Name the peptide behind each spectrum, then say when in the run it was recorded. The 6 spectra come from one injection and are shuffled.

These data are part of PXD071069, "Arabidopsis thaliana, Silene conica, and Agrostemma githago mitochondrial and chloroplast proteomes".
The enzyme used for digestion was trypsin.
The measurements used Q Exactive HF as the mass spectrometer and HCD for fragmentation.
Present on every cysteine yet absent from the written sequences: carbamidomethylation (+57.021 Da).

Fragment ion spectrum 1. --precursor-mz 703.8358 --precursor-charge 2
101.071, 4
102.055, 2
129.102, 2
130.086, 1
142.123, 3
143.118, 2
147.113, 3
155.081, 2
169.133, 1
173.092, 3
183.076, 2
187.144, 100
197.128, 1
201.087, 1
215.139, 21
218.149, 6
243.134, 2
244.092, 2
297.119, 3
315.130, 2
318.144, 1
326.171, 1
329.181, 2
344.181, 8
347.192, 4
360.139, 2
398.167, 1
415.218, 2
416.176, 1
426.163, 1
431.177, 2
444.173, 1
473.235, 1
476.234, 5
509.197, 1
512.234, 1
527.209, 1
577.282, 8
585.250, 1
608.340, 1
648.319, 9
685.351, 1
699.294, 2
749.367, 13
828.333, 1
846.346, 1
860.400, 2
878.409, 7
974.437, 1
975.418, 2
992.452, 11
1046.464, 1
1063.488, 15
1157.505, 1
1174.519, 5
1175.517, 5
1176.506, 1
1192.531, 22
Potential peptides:
#1 TIEANETATEEAK (99%)
Interpreted peaks: a2 at 187.14, y11 at 1192.53, b2 at 215.14, y10 at 1063.49, y7 at 749.37, y9 at 992.45, y6 at 648.32, y5 at 577.28, b3 at 344.18, y8 at 878.41, y2 at 218.15, y11-H2O+i at 1175.52, y11-H2O at 1174.52, y4 at 476.23, y3 at 347.19, y1 at 147.11, internal EAN-H2O at 297.12, internal TA at 173.09, y3-H2O at 329.18, y1-H2O at 129.10, y8-H2O at 860.40, internal EA-H2O at 183.08, internal NE at 244.09, internal EAN at 315.13, internal IE at 243.13, internal TA-H2O at 155.08, imm. E at 102.06, y9-NH3 at 975.42, b4 at 415.22, internal TEE at 360.14, internal ATEE at 431.18, internal EA at 201.09, y1-NH3 at 130.09, b2-H2O at 197.13, internal ANET at 416.18, y10-NH3 at 1046.46, b3-H2O at 326.17, internal EANE at 444.17, y9-H2O at 974.44, b5-NH3 at 512.23
RT (min): 16.8

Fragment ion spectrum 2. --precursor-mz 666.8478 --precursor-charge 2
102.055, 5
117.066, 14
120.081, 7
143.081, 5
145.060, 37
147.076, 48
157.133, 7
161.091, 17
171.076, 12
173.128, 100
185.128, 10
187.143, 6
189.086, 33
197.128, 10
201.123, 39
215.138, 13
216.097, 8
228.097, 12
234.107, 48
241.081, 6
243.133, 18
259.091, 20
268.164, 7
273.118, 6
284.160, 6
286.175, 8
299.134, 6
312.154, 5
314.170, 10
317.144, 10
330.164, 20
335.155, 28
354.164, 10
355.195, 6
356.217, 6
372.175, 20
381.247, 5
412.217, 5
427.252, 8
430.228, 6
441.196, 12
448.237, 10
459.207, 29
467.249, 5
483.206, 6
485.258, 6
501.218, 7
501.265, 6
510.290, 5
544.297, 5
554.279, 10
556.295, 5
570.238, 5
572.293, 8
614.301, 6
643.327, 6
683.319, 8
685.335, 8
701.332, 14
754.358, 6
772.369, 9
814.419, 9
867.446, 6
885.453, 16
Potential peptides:
#1 SLEEIELALTSGA (99%)
Interpreted peaks: a2 at 173.13, y2 at 147.08, y3 at 234.11, b2 at 201.12, internal SG at 145.06, internal TS at 189.09, b4 at 459.21, y4 at 335.16, b3 at 330.16, internal LEE at 372.18, internal EE at 259.09, internal LE at 243.13, internal TS-CO at 161.09, b8 at 885.45, b6 at 701.33, internal SG-CO at 117.07, internal LT at 215.14, internal TS-H2O at 171.08, b4-H2O at 441.20, internal ELA at 314.17, y5 at 448.24, internal LEE-H2O at 354.16, y4-H2O at 317.14, internal LT-H2O at 197.13, b5-H2O at 554.28, internal LA at 185.13, b7 at 814.42, b5 at 572.29, internal IELA at 427.25, b6-H2O at 683.32, y3-H2O at 216.10, internal ALT at 286.18, internal EEIE at 501.22, internal LA-CO at 157.13, internal ALT-H2O at 268.16, internal EE-H2O at 241.08, internal LEEI at 485.26, b8-H2O at 867.45, internal IEL at 356.22, y6-H2O at 501.27, internal LT-CO at 187.14, y5-H2O at 430.23, a5 at 544.30, imm. E at 102.06, b3-H2O at 312.15
RT (min): 120.8

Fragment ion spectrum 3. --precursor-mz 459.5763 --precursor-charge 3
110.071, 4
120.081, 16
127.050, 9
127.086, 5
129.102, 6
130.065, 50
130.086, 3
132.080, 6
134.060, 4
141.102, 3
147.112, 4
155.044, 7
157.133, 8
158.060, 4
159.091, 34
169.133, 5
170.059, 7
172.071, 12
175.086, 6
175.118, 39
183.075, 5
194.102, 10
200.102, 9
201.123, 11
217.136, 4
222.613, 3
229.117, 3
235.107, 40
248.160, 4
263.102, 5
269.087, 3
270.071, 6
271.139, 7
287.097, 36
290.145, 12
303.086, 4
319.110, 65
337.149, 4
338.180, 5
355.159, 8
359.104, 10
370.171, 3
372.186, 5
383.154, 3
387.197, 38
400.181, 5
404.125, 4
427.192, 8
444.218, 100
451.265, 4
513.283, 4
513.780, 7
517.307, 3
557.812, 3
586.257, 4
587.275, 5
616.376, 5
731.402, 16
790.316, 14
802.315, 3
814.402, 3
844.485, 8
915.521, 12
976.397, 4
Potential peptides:
#1 DFAQAIDVVRDK (99%)
Interpreted peaks: a2 at 235.11, imm. F at 120.08, y6 at 731.40, y8 at 915.52, y7 at 844.49, y9-NH3(2+) at 513.78, y1-H2O at 129.10, y5 at 616.38, b2 at 263.10, y9-H2O(2+) at 513.28, y1 at 147.11, y4 at 517.31, y1-NH3 at 130.09, y10(2+) at 557.81
RT (min): 86.1

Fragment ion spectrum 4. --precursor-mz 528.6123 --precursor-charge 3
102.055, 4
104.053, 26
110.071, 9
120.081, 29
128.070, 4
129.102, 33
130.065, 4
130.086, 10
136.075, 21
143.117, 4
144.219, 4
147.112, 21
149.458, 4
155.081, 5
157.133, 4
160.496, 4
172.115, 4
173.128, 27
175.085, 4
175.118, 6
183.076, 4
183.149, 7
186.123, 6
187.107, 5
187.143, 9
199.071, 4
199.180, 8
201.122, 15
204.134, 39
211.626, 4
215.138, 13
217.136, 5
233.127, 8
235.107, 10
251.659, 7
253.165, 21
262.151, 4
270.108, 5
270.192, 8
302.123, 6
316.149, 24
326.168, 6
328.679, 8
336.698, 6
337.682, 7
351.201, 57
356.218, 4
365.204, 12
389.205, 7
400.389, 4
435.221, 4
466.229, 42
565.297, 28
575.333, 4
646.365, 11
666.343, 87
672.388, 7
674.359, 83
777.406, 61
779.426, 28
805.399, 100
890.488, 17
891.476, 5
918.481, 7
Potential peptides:
#1 LRPYSGMITVDFGK (99%)
Interpreted peaks: b7 at 805.40, y6 at 666.34, b6 at 674.36, a7 at 777.41, y3 at 351.20, y4 at 466.23, y2 at 204.13, y1-H2O at 129.10, imm. F at 120.08, y7 at 779.43, y5 at 565.30, internal TV-CO at 173.13, imm. M at 104.05, internal TVD at 316.15, imm. Y at 136.08, y1 at 147.11, b2-NH3 at 253.17, a8 at 890.49, internal TV at 201.12, internal IT at 215.14, a6 at 646.37, y1-NH3 at 130.09, internal IT-CO at 187.14, b2 at 270.19, b6-H2O(2+) at 328.68, b8 at 918.48, b6(2+) at 337.68, y2-H2O at 186.12, b3-H2O(2+) at 175.12, y2-NH3 at 187.11
RT (min): 104.1

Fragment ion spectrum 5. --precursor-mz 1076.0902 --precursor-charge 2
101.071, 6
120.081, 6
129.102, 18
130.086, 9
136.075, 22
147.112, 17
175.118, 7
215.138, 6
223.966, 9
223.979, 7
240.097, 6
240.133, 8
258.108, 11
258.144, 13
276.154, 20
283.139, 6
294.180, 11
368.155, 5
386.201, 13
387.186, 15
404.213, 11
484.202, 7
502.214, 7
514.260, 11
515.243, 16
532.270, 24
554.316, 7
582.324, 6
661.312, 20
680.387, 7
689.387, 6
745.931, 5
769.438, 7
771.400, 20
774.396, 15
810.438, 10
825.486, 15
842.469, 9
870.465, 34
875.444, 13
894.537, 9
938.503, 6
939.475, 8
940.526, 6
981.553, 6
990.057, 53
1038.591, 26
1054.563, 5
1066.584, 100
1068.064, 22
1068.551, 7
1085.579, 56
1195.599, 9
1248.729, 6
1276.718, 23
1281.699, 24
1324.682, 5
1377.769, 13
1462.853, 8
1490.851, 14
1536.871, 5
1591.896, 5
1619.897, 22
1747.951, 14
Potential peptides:
#1 GDVTEIRVPVPLTLEQQEK (99%)
Interpreted peaks: b10 at 1066.58, y9 at 1085.58, y17(2+) at 990.06, b8 at 870.47, a10 at 1038.59, y11 at 1281.70, y4 at 532.27, b12 at 1276.72, b15 at 1619.90, y2 at 276.15, b7 at 771.40, y5 at 661.31, y1-H2O at 129.10, y1 at 147.11, y4-NH3 at 515.24, y3-NH3 at 387.19, y14(2+) at 825.49, y6 at 774.40, b16 at 1747.95, b14 at 1490.85, y7 at 875.44, y2-H2O at 258.14, b13 at 1377.77, y3-H2O at 386.20, y3 at 404.21, y4-H2O at 514.26, internal PVP at 294.18, internal EQ at 258.11, a8 at 842.47, y1-NH3 at 130.09, a14 at 1462.85, b13-H2O(2+) at 680.39, internal PLTLE at 554.32, y9-NH3 at 1068.55, b5 at 502.21, b5-H2O at 484.20, b13(2+) at 689.39, b11(2+) at 582.32, y16(2+) at 940.53, y17-NH3(2+) at 981.55, internal LT at 215.14, imm. Q at 101.07, internal EQ-H2O at 240.10, b17(2+) at 938.50, a12 at 1248.73, a15 at 1591.90, b14(2+) at 745.93, y13 at 1536.87
RT (min): 114.5

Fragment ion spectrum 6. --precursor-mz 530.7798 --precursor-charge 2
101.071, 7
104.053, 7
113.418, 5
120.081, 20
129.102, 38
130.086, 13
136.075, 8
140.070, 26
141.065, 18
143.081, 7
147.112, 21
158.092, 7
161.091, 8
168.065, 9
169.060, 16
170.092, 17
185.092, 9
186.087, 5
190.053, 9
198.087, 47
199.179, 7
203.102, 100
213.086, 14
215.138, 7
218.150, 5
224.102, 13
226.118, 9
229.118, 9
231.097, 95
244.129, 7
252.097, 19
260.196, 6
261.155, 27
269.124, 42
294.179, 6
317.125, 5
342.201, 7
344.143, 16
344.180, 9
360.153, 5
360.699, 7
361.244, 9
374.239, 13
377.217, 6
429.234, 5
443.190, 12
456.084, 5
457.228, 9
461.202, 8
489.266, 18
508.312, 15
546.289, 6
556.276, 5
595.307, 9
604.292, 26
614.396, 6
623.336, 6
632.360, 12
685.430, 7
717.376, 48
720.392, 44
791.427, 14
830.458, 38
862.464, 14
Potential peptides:
#1 TEILDDLNK (99%)
Interpreted peaks: a2 at 203.10, b2 at 231.10, y6 at 717.38, y7 at 830.46, y1-H2O at 129.10, y2 at 261.16, y5 at 604.29, y1 at 147.11, y4 at 489.27, internal LDD at 344.14, b2-H2O at 213.09, y3 at 374.24, y1-NH3 at 130.09, internal ILDD at 457.23, b3 at 344.18, internal LD at 229.12, y2-NH3 at 244.13, internal ILD at 342.20
RT (min): 58.6